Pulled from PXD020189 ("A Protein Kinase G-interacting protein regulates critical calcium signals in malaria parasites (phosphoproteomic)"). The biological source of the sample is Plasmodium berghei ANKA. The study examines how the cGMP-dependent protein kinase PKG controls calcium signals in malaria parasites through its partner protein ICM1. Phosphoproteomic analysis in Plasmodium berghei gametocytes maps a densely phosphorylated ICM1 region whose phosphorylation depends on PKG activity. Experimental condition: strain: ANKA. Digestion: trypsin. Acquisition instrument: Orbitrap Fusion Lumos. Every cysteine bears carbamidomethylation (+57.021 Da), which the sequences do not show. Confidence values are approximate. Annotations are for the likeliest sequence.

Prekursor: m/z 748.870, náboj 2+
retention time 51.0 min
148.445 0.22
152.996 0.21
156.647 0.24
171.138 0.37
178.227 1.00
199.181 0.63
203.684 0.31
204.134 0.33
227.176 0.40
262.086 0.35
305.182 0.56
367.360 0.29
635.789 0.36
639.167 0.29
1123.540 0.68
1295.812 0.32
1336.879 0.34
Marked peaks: y2 +GK 204.134 | y3 +T 305.182 | y10 1123.540 | y11++ +M(ox) 635.789 | b2 +IL 227.176 | a2 199.181 | internal-M(ox)N 262.086
First choice: ILM(ox)NSLDM(ox)EITGK (0.90)
Modified residues: oxidation on M3 and oxidation on M8; Molecular formula: C62H109N15O23S2; Calculated monoisotopic mass: 1495.7262 Da; Cleavages seen: 4 of 12; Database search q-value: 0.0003; Protein match: Eukaryotic translation initiation factor 3 subunit A (PBANKA_1428700, A0A509AUK4); Position in protein: 129-141; Taxon: Plasmodium berghei; Neutral mass: 1495.725 Da; Order not fixed by the main ion series: N4-I10, G12-K13